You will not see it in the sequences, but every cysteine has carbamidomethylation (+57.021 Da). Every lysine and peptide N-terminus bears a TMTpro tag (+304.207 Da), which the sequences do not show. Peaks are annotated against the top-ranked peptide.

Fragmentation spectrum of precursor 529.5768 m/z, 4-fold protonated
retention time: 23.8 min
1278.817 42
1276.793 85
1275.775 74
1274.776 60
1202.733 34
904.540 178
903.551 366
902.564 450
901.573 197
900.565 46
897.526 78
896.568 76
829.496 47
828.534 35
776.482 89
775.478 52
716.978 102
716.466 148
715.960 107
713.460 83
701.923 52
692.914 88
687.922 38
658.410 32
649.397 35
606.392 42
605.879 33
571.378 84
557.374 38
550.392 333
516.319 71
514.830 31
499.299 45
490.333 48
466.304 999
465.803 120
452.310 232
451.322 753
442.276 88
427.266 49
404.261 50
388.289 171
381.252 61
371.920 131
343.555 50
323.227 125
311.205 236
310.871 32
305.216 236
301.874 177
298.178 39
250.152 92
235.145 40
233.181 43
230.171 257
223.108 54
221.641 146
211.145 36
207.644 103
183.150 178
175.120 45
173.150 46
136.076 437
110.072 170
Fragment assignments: y1 = 451.322, y2 = 550.392, y3 = 713.460, b1 = 442.276, b1²⁺ = 221.641, b2 = 499.299, b2²⁺ = 250.152, b3²⁺ = 466.304, b3³⁺ = 311.205, b4²⁺ = 514.830, b4³⁺ = 343.555, b5²⁺ = 571.378, b5³⁺ = 381.252, b7²⁺ = 658.410, b8²⁺ = 701.923, b6-H2O²⁺ = 605.879, b7-H2O²⁺ = 649.397, b8-H2O²⁺ = 692.914, internal-PI-CO = 183.150, internal-PI = 211.145, internal-PIS = 298.178, internal-GK = 490.333, H immonium = 110.072, Y immonium = 136.076, intact tag = 305.216
Sequence: HGKPISSSYVK
Estimated probability: 99%
Modified residues: only the fixed ones | Mass error: +5.3 ppm | Matched intensity: 51% | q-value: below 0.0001

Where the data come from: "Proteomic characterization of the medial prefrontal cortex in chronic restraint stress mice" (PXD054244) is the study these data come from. Species: Mus musculus. Sample details: material: medial prefrontal cortex. The protease here was trypsin. The spectra were recorded on Orbitrap Fusion Lumos.